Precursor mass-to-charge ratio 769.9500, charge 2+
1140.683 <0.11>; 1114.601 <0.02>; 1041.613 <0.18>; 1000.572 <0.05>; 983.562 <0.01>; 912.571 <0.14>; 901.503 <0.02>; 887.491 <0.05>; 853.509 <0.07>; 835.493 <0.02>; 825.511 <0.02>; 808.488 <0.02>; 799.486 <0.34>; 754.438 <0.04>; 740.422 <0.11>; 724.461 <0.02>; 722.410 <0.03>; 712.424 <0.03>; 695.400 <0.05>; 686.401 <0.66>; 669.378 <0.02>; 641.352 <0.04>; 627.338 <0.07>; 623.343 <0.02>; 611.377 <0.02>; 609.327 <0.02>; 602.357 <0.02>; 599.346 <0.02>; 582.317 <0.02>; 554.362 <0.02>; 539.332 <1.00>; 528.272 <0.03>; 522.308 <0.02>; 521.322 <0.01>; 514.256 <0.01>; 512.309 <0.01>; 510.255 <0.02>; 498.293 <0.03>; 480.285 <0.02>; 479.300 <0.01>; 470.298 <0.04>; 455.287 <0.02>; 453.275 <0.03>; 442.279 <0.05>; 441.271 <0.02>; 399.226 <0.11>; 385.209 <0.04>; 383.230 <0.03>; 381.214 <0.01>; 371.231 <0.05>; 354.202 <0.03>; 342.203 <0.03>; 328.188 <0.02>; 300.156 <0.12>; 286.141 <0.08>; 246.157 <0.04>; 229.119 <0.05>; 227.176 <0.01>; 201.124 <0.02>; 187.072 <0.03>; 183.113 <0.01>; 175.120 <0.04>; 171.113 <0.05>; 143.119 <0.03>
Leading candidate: LGEVVELLFPPVAR
Confidence in the match: near certain
Other possibilities: none
Calculated mass: 1537.8868 Da; Precursor error: -0.9 ppm; Explained intensity: 88%; Bonds covered: 11 of 13; Species: Homo sapiens; Measured neutral mass: 1537.885 Da
Fragment assignments:
- y5, 539.332
- y6, 686.401
- y7, 799.486
- y9, 1041.613
- y8, 912.571
- b3, 300.156
- b7, 740.422
- b4, 399.226
- y10, 1140.683
- internal GEV, 286.141
- b6, 627.338
- b8, 853.509
- internal EV, 229.119
- b2, 171.113
- a4, 371.231
- y4, 442.279
- b9, 1000.572
- y2, 246.157
- y1, 175.120
- internal GEVV, 385.209
- a5, 470.298
- a2, 143.119
- b5, 498.293
- internal VEL, 342.203
- internal GE, 187.072
- a7, 712.424
- b7-H2O, 722.410
- b6-H2O, 609.327
- internal VELL, 455.287
- internal EVV, 328.188
- y5-NH3, 522.308
- b5-H2O, 480.285
- internal VVEL, 441.271
- b8-H2O, 835.493
- y11-H2O++, 611.377
- a6, 599.346
- a8, 825.511
- internal EV-CO, 201.124
- y6-NH3, 669.378
- y9-H2O++, 512.309
- internal LL, 227.176
- b4-H2O, 381.214

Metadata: Origin (species): Homo sapiens. Proteolysis: trypsin. Frag. method: HCD.